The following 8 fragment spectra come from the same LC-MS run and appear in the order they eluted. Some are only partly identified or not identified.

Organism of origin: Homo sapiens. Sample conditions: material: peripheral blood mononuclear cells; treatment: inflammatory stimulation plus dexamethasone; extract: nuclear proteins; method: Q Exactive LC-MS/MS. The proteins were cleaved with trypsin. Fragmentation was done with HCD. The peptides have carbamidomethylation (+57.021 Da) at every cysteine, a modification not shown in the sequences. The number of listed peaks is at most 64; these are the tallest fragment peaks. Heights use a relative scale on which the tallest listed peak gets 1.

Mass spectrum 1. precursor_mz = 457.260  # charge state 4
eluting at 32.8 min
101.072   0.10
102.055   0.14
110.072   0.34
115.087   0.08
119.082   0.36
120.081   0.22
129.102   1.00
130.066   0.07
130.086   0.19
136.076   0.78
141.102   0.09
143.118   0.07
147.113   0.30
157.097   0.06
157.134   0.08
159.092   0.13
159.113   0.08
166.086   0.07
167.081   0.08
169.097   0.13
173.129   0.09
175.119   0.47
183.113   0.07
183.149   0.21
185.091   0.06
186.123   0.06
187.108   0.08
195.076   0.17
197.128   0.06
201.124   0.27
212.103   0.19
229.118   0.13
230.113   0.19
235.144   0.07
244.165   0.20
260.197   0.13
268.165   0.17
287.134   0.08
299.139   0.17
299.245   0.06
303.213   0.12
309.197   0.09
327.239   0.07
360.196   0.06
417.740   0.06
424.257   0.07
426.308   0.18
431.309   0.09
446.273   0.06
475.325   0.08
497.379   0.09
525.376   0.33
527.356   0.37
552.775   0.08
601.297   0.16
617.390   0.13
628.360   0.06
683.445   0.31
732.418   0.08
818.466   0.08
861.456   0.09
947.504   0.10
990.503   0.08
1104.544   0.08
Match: KVVVVVPNEEDWKKR as its M+1 isotope, 80%; else KVVVVVPN[Deamidated]EEDWKKR, 10%
Deamidation and a 13C precursor both add about 1 Da.
What each peak is (top candidate): 175.119 = y1 | 525.376 = b5 | 426.308 = b4 | 601.297 = y9++ | 102.055 = imm(E) | 617.390 = y4 | 159.092 = imm(W) | 303.213 = y2 | 431.309 = y3 | 861.456 = y6 | 497.379 = a5 | 309.197 = y4++ | 732.418 = y5 | 1104.544 = y8 | 552.775 = y8++ | 990.503 = y7 | 327.239 = b3 | 299.245 = a3

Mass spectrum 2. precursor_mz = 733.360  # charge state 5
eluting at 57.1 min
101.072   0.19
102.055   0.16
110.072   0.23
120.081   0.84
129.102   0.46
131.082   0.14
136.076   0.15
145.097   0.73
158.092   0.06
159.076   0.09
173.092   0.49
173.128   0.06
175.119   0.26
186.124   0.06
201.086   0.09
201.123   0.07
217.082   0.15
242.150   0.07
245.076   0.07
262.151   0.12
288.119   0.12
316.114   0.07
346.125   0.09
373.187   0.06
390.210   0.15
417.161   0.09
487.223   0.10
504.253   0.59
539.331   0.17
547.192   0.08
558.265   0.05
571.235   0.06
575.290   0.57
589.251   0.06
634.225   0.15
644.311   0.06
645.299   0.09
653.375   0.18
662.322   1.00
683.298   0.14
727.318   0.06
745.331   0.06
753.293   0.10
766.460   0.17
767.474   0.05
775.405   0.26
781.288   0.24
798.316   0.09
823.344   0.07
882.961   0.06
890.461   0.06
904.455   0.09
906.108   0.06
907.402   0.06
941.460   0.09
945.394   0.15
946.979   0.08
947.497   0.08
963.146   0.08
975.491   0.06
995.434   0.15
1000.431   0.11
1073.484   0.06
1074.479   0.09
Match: TATDEAYKDPSN[Deamidated]LQGKVQKHQAFEAELSANQSR, 25%; else TATDEAYKDPSNLQGKVQKHQ[Deamidated]AFEAELSANQSR, 20%; else TATDEAYKDPSNLQGKVQ[Deamidated]KHQAFEAELSANQSR, 20%; else TATDEAYKDPSNLQ[Deamidated]GKVQKHQAFEAELSANQSR, 15%
The fragments leave the site open.
What each peak is (top candidate): 662.322 = y6 | 120.081 = imm(F) | 145.097 = a2 | 504.253 = y4 | 575.290 = y5 | 173.092 = b2 | 175.119 = y1 | 775.405 = y7 | 110.072 = imm(H) | 101.072 = imm(Q) | 102.055 = imm(E) | 995.434 = b9 | 390.210 = y3 | 217.082 = internal-TD | 136.076 = imm(Y) | 131.082 = internal-SA-CO | 288.119 = internal-ATD | 262.151 = y2 | 487.223 = y4-NH3 | 1074.479 = b10-H2O | 904.455 = y8 | 346.125 = internal-TDE | 417.161 = internal-ATDE | 201.086 = internal-EA | 645.299 = y6-NH3 | 159.076 = internal-SA | 245.076 = internal-DE | 242.150 = internal-LQ | 316.114 = internal-DEA | 201.123 = internal-LS | 571.235 = b6-H2O | 975.491 = y9 | 644.311 = y6-H2O | 158.092 = y1-NH3 | 373.187 = y3-NH3 | 186.124 = internal-GK | 589.251 = b6 | 173.128 = internal-LS-CO | 558.265 = y5-NH3
Probable second peptide in the scan: CRDDSFFGETSHNYHKFDSEYER [z=4] - 547.192 = b4 | 634.225 = b5 | 683.298 = y5 | 781.288 = b6 | 945.394 = y7 | 1073.484 = y8

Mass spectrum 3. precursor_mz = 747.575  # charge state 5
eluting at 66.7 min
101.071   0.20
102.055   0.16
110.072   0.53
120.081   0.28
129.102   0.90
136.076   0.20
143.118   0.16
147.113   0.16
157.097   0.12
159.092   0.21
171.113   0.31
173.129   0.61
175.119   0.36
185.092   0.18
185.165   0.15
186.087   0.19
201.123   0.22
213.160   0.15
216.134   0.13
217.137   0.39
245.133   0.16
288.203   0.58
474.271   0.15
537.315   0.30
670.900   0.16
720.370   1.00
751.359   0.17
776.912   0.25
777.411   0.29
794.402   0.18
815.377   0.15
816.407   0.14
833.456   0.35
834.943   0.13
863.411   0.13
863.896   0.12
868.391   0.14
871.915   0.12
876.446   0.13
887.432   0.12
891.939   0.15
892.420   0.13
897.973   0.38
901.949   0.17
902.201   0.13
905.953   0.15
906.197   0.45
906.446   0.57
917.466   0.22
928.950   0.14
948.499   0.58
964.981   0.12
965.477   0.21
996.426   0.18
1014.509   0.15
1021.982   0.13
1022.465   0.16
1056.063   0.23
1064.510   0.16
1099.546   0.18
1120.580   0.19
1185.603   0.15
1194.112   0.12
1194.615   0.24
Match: IGGGDTTEHIQTHFESKTELLPSRPHAPCPPAPR, 90%
Intensity explained: 41%
Bonds covered: 13 of 33
Order not shown by the fragments: I1-G2, G3-H13, S16-K17, P22-R24, P25-A27, P28-C29, P30-P33
What each peak is: 720.370 = y13++ | 948.499 = y17++ | 110.072 = imm(H) | 897.973 = y16++ | 175.119 = y1 | 833.456 = y15++ | 171.113 = b2 | 537.315 = y5 | 777.411 = y14++ isotope | 120.081 = imm(F) | 776.912 = y14++ | 1194.615 = y21++ isotope | 1056.063 = y19++ | 101.071 = imm(Q) | 1120.580 = y20++ | 1099.546 = y10 | 794.402 = y7 | 102.055 = imm(E) | 143.118 = a2 | 1185.603 = y21-NH3++ | 1194.112 = y21++

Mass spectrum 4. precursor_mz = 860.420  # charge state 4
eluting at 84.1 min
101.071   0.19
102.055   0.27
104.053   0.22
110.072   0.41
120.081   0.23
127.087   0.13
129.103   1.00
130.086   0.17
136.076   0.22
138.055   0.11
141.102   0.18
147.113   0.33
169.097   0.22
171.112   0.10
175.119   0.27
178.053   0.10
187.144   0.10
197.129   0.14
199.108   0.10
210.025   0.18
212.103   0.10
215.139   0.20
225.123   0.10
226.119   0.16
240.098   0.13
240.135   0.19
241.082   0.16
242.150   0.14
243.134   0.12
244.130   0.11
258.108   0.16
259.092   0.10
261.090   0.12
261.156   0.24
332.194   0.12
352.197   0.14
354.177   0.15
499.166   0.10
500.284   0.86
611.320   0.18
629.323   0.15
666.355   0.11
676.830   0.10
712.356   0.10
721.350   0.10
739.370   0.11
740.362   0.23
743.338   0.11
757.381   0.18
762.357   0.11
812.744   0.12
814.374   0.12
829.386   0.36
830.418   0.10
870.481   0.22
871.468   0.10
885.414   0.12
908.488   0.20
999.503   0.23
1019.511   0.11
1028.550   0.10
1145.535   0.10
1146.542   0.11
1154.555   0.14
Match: ITHKGEIEIESDAPMKEQEAAMEIQEPAANK as its M+1 isotope, 90%
Intensity explained: 71%
Bonds covered: 15 of 30
Order not shown by the fragments: I1-T2, K4-E6, I7-E8, I9-D12, P14-A21, P27-A28
What each peak is: 129.103 = y1-H2O | 500.284 = y5 | 110.072 = imm(H) | 147.113 = y1 | 102.055 = imm(E) | 261.156 = y2 | 999.503 = y9 | 740.362 = y7-NH3 | 104.053 = imm(M) | 870.481 = y8 | 169.097 = internal-AP | 908.488 = b8 | 215.139 = b2 | 240.135 = internal-PAA | 101.071 = imm(Q) | 141.102 = internal-AP-CO | 611.320 = y6-H2O | 757.381 = y7 | 130.086 = y1-NH3 | 258.108 = internal-EQ | 629.323 = y6 | 354.177 = internal-PAAN | 197.129 = b2-H2O | 242.150 = internal-IQ | 1154.555 = b21++ | 352.197 = b3 | 240.098 = internal-EQ-H2O | 243.134 = internal-EI | 261.090 = internal-ME | 885.414 = y16-NH3++ | 332.194 = y3 | 739.370 = y7-H2O | 244.130 = y2-NH3 | 743.338 = internal-PMKEQE | 666.355 = b6 | 676.830 = b12++ | 712.356 = b13++ | 225.123 = internal-EI-H2O | 187.144 = a2 | 1145.535 = b21-H2O++

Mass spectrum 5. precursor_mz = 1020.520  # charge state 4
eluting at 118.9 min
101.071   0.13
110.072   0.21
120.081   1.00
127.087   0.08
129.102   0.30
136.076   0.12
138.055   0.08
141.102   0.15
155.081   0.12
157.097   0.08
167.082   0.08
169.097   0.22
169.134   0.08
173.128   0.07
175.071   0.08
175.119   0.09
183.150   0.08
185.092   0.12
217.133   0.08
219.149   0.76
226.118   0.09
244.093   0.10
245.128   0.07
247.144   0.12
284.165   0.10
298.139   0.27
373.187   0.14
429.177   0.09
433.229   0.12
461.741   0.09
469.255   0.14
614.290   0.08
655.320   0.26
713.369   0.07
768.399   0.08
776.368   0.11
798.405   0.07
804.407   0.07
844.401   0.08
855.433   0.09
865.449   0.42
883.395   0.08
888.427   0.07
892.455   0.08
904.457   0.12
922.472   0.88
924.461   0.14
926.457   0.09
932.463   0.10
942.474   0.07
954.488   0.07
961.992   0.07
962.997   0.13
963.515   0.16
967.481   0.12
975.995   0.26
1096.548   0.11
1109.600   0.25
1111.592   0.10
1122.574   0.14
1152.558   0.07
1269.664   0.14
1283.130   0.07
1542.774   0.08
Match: FVPAEMGTHTVSVKYKGQHVPGSPFQFTVGPLGEGGAHK, 60%
What each peak is: 120.081 = imm(F) | 922.472 = y10 | 219.149 = a2 | 865.449 = y9 | 129.102 = y1-H2O | 298.139 = internal-PAE | 655.320 = y7 | 169.097 = internal-PA | 110.072 = imm(H) | 141.102 = internal-PA-CO | 373.187 = internal-PFQ | 469.255 = y5 | 1269.664 = y13 | 1122.574 = y12 | 101.071 = imm(Q) | 185.092 = internal-SP | 904.457 = y10-H2O | 155.081 = internal-PG | 433.229 = y9++ | 136.076 = imm(Y) | 247.144 = b2 | 244.093 = internal-GEG | 429.177 = internal-PAEM | 461.741 = y10++ | 167.082 = internal-SP-H2O | 768.399 = y8 | 127.087 = internal-PG-CO | 217.133 = internal-PF-CO | 157.097 = internal-VG | 614.290 = internal-PGSPFQ | 1152.558 = y23++ | 245.128 = internal-PF

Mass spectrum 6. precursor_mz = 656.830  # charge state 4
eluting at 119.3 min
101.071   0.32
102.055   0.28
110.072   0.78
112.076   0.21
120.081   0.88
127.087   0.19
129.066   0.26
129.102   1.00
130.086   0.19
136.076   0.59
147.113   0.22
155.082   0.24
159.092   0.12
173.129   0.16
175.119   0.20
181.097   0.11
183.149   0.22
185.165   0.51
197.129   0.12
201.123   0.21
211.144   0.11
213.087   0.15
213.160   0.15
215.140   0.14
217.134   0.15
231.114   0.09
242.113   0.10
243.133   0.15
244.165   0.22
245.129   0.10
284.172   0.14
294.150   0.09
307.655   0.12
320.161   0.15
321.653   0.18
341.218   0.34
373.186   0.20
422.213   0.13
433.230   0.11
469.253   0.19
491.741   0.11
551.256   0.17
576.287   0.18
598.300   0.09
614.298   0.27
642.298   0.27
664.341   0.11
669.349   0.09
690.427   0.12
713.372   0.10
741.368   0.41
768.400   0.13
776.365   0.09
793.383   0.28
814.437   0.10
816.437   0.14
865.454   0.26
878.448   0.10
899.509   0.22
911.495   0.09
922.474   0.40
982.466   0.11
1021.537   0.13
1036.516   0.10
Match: YRGQHVPGSPFQ[Deamidated]FTVGPLGEGGAHK, 85%; else YRGQHVPGSPFQFTVGPLGEGGAHK as its M+1 isotope, 5%
Deamidation and a 13C precursor both add about 1 Da.
Intensity explained: 53%
Bonds covered: 11 of 24
Order not shown by the fragments: Y1-H5, P7-S9, P10-T14, L18-G19, G21-A23
What each peak is (top candidate): 129.102 = y1-H2O | 120.081 = imm(F) | 110.072 = imm(H) | 136.076 = imm(Y) | 741.368 = b6 | 922.474 = y10 | 101.071 = imm(Q) | 102.055 = imm(E) | 793.383 = b14-H2O++ | 642.298 = b5 | 865.454 = y9 | 147.113 = y1 | 469.253 = y5 | 130.086 = y1-NH3 | 321.653 = b5++ | 284.172 = y2 | 1021.537 = y11 | 422.213 = internal-GQHV | 768.400 = y8 | 982.466 = b9 | 433.230 = y9++ | 491.741 = b9++ | 242.113 = internal-PGS | 598.300 = y6

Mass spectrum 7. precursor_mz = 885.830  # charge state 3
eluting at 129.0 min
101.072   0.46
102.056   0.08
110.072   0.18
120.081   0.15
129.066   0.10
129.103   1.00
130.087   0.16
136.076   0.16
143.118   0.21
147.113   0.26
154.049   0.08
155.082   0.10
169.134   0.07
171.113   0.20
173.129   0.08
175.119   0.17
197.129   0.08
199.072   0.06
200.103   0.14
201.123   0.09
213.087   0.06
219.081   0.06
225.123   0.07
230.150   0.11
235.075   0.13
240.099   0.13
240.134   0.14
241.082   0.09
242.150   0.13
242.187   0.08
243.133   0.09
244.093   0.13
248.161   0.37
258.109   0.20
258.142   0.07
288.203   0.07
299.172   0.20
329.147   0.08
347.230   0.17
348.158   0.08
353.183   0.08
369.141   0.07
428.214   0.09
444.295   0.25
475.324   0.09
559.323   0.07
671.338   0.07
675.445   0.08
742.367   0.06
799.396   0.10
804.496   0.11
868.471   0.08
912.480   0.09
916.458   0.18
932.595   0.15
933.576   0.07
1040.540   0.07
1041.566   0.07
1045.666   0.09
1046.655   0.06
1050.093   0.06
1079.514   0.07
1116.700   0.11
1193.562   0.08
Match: VAQEKDQLQEQLQALKESLKVTK as its M+1 isotope, 90%
Intensity explained: 49%
Bonds covered: 15 of 22
Order not shown by the fragments: V1-A2, E10-Q13, L15-E17, S18-L19
What each peak is: 129.103 = y1-H2O | 101.072 = imm(Q) | 248.161 = y2 | 147.113 = y1 | 143.118 = a2 | 299.172 = b3 | 171.113 = b2 | 347.230 = y3 | 130.087 = y1-NH3 | 230.150 = y2-H2O | 1116.700 = y10 | 799.396 = b7 | 1045.666 = y9 | 912.480 = b8 | 475.324 = y4 | 428.214 = b4 | 675.445 = y6 | 102.056 = imm(E) | 329.147 = internal-AQE | 1040.540 = b9 | 671.338 = b6 | 1050.093 = y18++

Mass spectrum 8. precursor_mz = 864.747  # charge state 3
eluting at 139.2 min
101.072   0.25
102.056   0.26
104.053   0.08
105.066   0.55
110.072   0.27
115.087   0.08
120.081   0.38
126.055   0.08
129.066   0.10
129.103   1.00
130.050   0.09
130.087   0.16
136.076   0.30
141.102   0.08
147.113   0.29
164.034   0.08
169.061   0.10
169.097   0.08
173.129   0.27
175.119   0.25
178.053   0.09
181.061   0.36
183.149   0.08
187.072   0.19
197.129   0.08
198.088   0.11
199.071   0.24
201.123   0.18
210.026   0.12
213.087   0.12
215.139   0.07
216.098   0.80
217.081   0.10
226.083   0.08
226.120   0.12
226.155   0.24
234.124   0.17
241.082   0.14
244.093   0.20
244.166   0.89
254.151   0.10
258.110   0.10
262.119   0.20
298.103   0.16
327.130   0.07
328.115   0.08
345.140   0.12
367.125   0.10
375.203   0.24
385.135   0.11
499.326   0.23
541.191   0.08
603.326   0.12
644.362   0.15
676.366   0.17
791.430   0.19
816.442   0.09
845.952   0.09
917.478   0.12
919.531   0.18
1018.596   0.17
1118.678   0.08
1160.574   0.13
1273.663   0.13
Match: SQEGENEEGSEGELVVKFGETLPK, 90%
Intensity explained: 46%
Bonds covered: 8 of 23
Order not shown by the fragments: S1-Q2, G4-V15, G19-L22
What each peak is: 129.103 = y1-H2O | 244.166 = y2 | 216.098 = b2 | 120.081 = imm(F) | 147.113 = y1 | 102.056 = imm(E) | 101.072 = imm(Q) | 226.155 = y2-H2O | 199.071 = b2-NH3 | 791.430 = y7 | 919.531 = y8 | 1018.596 = y9 | 130.087 = y1-NH3 | 644.362 = y6 | 345.140 = b3 | 385.135 = b4-NH3 | 198.088 = b2-H2O | 328.115 = b3-NH3 | 327.130 = b3-H2O